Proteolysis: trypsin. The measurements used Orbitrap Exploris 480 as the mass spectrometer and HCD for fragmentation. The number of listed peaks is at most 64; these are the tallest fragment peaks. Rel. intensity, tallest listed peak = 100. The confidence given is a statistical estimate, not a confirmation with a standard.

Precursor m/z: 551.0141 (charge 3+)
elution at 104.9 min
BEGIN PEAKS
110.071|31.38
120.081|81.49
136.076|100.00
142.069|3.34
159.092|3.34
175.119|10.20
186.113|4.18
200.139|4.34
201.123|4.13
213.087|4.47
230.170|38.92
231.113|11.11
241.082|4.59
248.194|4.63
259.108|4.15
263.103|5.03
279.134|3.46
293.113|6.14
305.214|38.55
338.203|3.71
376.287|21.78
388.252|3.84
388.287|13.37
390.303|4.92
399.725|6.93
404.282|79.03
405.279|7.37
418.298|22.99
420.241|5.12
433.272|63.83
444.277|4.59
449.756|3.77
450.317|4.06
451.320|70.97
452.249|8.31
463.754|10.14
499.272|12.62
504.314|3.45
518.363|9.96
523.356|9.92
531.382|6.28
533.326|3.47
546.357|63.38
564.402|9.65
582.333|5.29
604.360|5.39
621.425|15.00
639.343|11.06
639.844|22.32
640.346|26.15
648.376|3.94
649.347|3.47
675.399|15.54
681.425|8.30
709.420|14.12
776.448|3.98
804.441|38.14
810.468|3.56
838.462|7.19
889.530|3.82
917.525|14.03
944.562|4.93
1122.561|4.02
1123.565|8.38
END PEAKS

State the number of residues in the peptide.
Number of residues: 9.

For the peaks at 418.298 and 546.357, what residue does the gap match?
The two peaks differ by 128.059; this matches glutamine (Q), residue mass 128.059.

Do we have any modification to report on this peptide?
Yes. On the peptide: a TMTpro tag on the N-terminus and a TMTpro tag on K9.

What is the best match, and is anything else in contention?
[+304.2071]-LQEELIAVK[+304.2071]
Confidence: confident, 99%
Lower-ranked matches: none

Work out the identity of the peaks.
tag ion (305.214), a1 (390.303), b1 (418.298), y1 (451.320), a2 (518.363), b2 (546.357), y3 (621.425), b3 (675.399), a4 (776.448), b4 (804.441), a5 (889.530), b5 (917.525)

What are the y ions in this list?
y1 and y3.

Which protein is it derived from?
Ecotropic viral integration site 5 protein homolog (EVI5, O60447), residues 507 to 515.

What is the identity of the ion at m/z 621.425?
The signal at m/z 621.425 corresponds to y3, namely the last 3 residues (AVK), charge 1+.